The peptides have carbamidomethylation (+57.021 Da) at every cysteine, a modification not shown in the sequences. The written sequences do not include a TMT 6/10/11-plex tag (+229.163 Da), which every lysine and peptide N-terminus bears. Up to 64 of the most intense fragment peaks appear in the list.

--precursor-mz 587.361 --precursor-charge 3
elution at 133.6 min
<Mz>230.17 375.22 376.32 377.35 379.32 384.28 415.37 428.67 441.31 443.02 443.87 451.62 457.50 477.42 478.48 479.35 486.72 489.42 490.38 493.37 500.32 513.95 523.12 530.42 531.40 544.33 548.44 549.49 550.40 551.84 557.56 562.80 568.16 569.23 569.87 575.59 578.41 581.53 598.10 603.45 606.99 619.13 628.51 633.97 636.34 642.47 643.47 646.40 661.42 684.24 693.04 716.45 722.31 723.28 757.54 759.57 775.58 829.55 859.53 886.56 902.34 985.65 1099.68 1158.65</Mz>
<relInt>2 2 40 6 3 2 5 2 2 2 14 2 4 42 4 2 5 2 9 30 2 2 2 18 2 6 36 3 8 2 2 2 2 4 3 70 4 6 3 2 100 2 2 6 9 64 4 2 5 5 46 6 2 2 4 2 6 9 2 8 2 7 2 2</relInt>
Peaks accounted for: 376.32 is y1 +K; 477.42 is y2 +T; 548.44 is y3 +A; 661.42 is y4 +L; 775.58 is y5 +N; 523.12 is y8²⁺ +IGV; 603.45 is b4; 716.45 is b5 +I; 829.55 is b6 +I; 415.37 is b6²⁺; 886.56 is b7 +G; 443.87 is b7²⁺; 985.65 is b8 +V; 493.37 is b8²⁺; 1099.68 is b9 +N; 550.40 is b9²⁺; 606.99 is b10²⁺ +L; 642.47 is b11²⁺ +A; 693.04 is b12²⁺ +T; 530.42 is y3-H2O; 757.54 is y5-H2O; 513.95 is y8-H2O²⁺; 377.35 is y1 M+1; 478.48 is y2 M+1; 531.40 is y3-H2O M+1; 549.49 is y3 M+1
Rank 1: SQASIIGVNLATK, 0.99
Chemical formula: C72[13C]8H140N18[15N]2O23
Calculated monoisotopic mass: 1759.0609 Da
Backbone bonds with an ion: 9 of 12
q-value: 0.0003
Taxon: Homo sapiens
Order not fixed by the main ion series: S1-S4

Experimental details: The analysed material came from Homo sapiens. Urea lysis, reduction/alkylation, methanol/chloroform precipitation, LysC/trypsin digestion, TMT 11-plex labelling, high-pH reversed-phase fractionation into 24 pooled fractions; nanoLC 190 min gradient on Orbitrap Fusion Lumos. Conditions of this sample: run type: fraction series; strain: Jurkat; material: cells; health: T-cell acute lymphoblastic leukemia cell line; time: 4 hours; tmt channels: vehicle (DMSO) x3, ALV1 1 µM, ALV2 1 µM; fraction: 13. The digesting enzyme was trypsin. The spectra come from Orbitrap Fusion Lumos, and fragmentation was by CID. Fragment tolerance: 0.5 m/z.